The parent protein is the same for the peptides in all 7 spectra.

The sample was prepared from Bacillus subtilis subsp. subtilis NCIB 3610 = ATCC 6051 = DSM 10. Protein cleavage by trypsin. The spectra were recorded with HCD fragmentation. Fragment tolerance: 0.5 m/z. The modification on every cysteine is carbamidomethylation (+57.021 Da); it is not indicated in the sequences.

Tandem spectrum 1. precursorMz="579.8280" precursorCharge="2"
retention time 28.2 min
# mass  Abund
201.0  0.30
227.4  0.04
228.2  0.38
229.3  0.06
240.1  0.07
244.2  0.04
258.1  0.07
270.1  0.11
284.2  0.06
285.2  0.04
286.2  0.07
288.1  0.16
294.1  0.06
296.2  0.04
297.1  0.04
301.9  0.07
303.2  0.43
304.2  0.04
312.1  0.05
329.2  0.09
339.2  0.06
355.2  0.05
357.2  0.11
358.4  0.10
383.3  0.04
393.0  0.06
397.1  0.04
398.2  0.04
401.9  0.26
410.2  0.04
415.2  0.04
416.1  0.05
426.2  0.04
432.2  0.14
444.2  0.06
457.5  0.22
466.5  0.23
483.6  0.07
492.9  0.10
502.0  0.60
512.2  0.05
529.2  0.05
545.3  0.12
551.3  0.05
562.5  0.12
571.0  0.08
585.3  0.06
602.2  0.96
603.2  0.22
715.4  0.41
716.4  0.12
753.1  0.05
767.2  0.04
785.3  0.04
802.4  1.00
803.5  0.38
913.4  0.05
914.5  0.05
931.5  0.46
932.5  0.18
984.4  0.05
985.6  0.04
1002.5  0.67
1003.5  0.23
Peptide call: GVAESLGLEKR
Assignment confidence: 99%
Annotated peaks: [(303.2, "y(2) +KR"), (432.2, "y(3) +E"), (545.3, "y(4) +L"), (602.2, "y(5) +G"), (715.4, "y(6) +L"), (802.4, "y(7) +S"), (401.9, "y(7) 2+"), (931.5, "y(8) +E"), (466.5, "y(8) 2+"), (1002.5, "y(9) +A"), (502.0, "y(9) 2+"), (551.3, "y(10) 2+ +V"), (228.2, "b(3) +GVA"), (357.2, "b(4) +E"), (444.2, "b(5) +S"), (286.2, "y(2)-NH3"), (415.2, "y(3)-NH3"), (585.3, "y(5)-NH3"), (785.3, "y(7)-NH3"), (913.4, "y(8)-H2O"), (339.2, "b(4)-H2O"), (426.2, "b(5)-H2O"), (329.2, "a(4)"), (416.1, "a(5)"), (529.2, "a(6)"), (492.9, "b(10) 2+ or y(9)-H2O 2+"), (603.2, "y(5) M+1"), (716.4, "y(6) M+1"), (803.5, "y(7) M+1"), (932.5, "y(8) M+1"), (1003.5, "y(9) M+1")]

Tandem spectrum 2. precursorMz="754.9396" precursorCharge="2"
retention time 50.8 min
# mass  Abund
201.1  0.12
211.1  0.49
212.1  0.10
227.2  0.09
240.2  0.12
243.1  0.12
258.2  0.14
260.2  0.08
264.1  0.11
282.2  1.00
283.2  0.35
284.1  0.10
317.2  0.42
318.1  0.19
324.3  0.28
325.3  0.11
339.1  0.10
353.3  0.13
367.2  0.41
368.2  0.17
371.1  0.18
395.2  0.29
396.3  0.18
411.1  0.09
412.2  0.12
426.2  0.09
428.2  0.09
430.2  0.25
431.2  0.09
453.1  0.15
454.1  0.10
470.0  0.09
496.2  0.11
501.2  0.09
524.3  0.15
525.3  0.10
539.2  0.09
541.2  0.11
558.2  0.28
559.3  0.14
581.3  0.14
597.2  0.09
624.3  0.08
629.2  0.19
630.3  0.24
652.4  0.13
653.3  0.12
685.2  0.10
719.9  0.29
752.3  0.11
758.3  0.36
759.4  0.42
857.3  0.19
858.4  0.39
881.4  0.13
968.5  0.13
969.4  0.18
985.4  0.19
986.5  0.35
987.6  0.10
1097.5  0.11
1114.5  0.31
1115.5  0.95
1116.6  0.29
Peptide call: APLIEQVEAGAIGLK
Assignment confidence: 99%
Annotated peaks: [(260.2, "y(2) +LK"), (317.2, "y(3) +G"), (430.2, "y(4) +I"), (501.2, "y(5) +A"), (558.2, "y(6) +G"), (629.2, "y(7) +A"), (758.3, "y(8) +E"), (857.3, "y(9) +V"), (985.4, "y(10) +Q"), (1114.5, "y(11) +E"), (282.2, "b(3) +APL"), (395.2, "b(4) +I"), (524.3, "b(5) +E"), (652.4, "b(6) +Q"), (243.1, "y(2)-NH3"), (412.2, "y(4)-H2O"), (541.2, "y(6)-NH3"), (1097.5, "y(11)-NH3"), (264.1, "b(3)-H2O"), (367.2, "a(4)"), (496.2, "a(5)"), (624.3, "a(6)"), (431.2, "y(4) M+1")]

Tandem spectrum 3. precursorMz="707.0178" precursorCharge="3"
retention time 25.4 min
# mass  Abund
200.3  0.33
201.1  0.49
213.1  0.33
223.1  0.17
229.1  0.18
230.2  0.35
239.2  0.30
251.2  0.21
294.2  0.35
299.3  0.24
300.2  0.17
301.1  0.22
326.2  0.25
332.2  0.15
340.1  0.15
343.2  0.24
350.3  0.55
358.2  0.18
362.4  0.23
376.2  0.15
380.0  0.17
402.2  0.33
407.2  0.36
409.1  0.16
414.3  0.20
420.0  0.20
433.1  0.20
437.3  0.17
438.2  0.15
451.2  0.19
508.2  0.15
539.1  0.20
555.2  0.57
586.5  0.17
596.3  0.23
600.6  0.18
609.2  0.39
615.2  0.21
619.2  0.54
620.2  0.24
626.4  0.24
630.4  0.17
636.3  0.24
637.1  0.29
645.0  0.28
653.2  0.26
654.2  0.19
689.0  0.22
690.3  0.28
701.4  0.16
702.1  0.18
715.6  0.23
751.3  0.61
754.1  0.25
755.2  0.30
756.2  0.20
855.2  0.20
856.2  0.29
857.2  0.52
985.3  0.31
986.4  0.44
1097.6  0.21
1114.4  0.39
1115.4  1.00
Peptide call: VIHTYHIEGAGGGHAPDIM[+15.9949]K
Assignment confidence: 99%
Annotated peaks: [(294.2, "y(2) +M[+15.9949]K"), (407.2, "y(3) +I"), (619.2, "y(5) +PD"), (690.3, "y(6) +A"), (414.3, "y(7) 2+ +H"), (213.1, "b(2) +VI"), (350.3, "b(3) +H"), (451.2, "b(4) +T"), (715.6, "b(14) 2+"), (857.2, "b(17) 2+ +APD"), (332.2, "b(3)-H2O"), (596.3, "b(5)-H2O"), (376.2, "b(6) 2+ or y(12) 3+"), (433.1, "b(7) 2+ or b(4)-H2O"), (751.3, "b(6) or b(15) 2+"), (701.4, "parent-H2O 3+"), (620.2, "y(5) M+1")]

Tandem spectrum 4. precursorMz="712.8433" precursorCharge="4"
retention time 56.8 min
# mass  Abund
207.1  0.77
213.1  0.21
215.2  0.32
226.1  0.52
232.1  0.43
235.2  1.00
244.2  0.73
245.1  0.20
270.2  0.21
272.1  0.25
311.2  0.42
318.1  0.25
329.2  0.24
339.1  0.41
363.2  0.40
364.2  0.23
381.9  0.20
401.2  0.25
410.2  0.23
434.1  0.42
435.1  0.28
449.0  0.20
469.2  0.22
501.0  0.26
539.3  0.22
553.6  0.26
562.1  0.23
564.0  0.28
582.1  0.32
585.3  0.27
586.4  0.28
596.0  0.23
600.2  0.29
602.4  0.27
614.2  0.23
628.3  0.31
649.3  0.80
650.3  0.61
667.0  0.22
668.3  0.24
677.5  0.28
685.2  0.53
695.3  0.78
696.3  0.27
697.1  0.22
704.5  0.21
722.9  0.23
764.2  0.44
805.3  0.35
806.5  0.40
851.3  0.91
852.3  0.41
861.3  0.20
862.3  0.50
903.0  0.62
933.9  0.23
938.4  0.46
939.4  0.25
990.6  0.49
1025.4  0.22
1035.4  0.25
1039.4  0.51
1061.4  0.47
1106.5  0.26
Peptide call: AATIAAEDILHDIGAISM[+15.9949]TSSDSQAMGR
Assignment confidence: 99%
Annotated peaks: [(232.1, "y(2) +GR"), (363.2, "y(3) +M"), (434.1, "y(4) +A"), (562.1, "y(5) +Q"), (649.3, "y(6) +S"), (764.2, "y(7) +D"), (851.3, "y(8) +S"), (938.4, "y(9) +S"), (1039.4, "y(10) +T"), (903.0, "y(26) 3+"), (244.2, "b(3) +AAT"), (628.3, "b(7)"), (1106.5, "b(11)"), (668.3, "b(13) 2+ +DI"), (226.1, "b(3)-H2O"), (410.2, "b(5)-H2O"), (722.9, "b(15)-H2O 2+"), (990.6, "b(20)-H2O 2+"), (329.2, "a(4)"), (600.2, "a(7)"), (852.3, "y(8) M+1"), (939.4, "y(9) M+1")]

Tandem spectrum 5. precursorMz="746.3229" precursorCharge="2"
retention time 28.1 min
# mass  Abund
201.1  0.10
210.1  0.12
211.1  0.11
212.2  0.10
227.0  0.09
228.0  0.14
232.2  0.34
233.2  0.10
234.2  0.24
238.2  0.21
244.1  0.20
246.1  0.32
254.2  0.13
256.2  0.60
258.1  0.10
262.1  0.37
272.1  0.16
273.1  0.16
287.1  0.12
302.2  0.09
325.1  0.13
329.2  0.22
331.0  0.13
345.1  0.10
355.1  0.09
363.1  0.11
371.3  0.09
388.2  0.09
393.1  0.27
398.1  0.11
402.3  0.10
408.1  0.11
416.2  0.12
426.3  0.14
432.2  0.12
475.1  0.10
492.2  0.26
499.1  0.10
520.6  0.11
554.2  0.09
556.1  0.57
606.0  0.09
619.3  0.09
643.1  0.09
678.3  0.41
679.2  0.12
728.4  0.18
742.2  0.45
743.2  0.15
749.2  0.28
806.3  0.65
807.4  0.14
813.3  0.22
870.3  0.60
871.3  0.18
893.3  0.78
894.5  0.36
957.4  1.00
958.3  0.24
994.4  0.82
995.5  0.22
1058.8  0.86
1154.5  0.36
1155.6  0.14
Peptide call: ATTCTSGAWYM[+15.9949]AR
Assignment confidence: 99%
Annotated peaks: [(393.1, "y(3) +M[+15.9949]AR"), (556.1, "y(4) +Y"), (742.2, "y(5) +W"), (813.3, "y(6) +A"), (870.3, "y(7) +G"), (957.4, "y(8) +S"), (228.0, "y(2)-H2O"), (416.2, "b(4)-H2O"), (246.1, "y(2) or a(3)"), (743.2, "y(5) M+1"), (871.3, "y(7) M+1"), (958.3, "y(8) M+1")]

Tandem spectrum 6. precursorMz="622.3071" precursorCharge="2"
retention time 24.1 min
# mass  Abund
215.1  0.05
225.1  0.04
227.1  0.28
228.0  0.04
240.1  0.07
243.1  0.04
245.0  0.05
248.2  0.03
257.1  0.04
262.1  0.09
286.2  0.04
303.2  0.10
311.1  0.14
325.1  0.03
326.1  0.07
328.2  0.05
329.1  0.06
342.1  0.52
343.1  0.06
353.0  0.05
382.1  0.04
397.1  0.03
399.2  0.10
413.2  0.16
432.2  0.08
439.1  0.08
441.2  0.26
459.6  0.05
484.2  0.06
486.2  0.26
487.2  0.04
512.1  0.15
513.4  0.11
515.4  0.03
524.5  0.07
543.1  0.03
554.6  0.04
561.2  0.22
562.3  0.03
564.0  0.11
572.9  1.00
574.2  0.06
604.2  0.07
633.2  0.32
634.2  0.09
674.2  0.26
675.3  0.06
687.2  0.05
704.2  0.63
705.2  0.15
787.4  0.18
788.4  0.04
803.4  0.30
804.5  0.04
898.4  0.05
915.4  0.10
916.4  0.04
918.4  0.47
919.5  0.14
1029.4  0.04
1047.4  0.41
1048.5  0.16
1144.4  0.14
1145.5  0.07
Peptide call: VPEDVAFSHSR
Assignment confidence: 99%
Annotated peaks: [(262.1, "y(2) +SR"), (399.2, "y(3) +H"), (486.2, "y(4) +S"), (633.2, "y(5) +F"), (704.2, "y(6) +A"), (803.4, "y(7) +V"), (918.4, "y(8) +D"), (459.6, "y(8) 2+"), (1047.4, "y(9) +E"), (1144.4, "y(10) +P"), (572.9, "y(10) 2+"), (326.1, "b(3) +VPE"), (441.2, "b(4) +D"), (245.0, "y(2)-NH3"), (382.1, "y(3)-NH3"), (687.2, "y(6)-NH3"), (1029.4, "y(9)-H2O"), (413.2, "a(4)"), (487.2, "y(4) M+1"), (634.2, "y(5) M+1"), (705.2, "y(6) M+1"), (804.5, "y(7) M+1"), (919.5, "y(8) M+1"), (1048.5, "y(9) M+1"), (1145.5, "y(10) M+1")]

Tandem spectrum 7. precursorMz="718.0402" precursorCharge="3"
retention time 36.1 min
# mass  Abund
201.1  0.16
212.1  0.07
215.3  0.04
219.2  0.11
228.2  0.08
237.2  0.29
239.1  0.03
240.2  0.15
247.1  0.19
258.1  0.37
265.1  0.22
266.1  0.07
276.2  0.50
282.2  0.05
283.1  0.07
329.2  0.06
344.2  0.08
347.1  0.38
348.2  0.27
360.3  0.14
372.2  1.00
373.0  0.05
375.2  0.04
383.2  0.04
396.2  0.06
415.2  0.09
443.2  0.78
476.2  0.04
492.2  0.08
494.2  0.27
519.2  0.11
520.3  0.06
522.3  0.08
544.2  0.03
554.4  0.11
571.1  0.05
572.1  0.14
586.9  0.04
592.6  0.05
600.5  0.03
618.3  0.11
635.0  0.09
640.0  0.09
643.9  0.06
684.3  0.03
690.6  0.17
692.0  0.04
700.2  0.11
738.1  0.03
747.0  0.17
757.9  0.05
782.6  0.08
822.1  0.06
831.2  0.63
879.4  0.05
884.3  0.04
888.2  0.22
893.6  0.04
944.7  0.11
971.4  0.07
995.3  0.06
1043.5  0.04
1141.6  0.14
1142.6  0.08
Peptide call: YTINPAITHGLSHEVGSVEK
Assignment confidence: 99%
Annotated peaks: [(276.2, "y(2) +EK"), (375.2, "y(3) +V"), (519.2, "y(5) +GS"), (618.3, "y(6) +V"), (443.2, "y(8) 2+ +HE"), (971.4, "y(9) +S"), (1141.6, "y(11) +GL"), (640.0, "y(12) 2+ +H"), (690.6, "y(13) 2+ +T"), (747.0, "y(14) 2+ +I"), (782.6, "y(15) 2+ +A"), (831.2, "y(16) 2+ +P"), (554.4, "y(16) 3+"), (888.2, "y(17) 2+ +N"), (944.7, "y(18) 2+ +I"), (265.1, "b(2) +YT"), (492.2, "b(4) +IN"), (635.0, "b(12) 2+"), (258.1, "y(2)-H2O"), (247.1, "b(2)-H2O"), (360.3, "b(3)-H2O"), (237.2, "a(2)"), (1142.6, "y(11) M+1")]

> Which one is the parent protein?
Urease subunit alpha (ureC, P77837).

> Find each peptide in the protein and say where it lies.
ATTCTSGAWYMAR (170-182), APLIEQVEAGAIGLK (206-220), VIHTYHIEGAGGGHAPDIMK (270-289), VPEDVAFSHSR (329-339), AATIAAEDILHDIGAISMTSSDSQAMGR (342-369), YTINPAITHGLSHEVGSVEK (409-428), GVAESLGLEKR (502-512).

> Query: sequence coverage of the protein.
118 of its 569 residues (21%).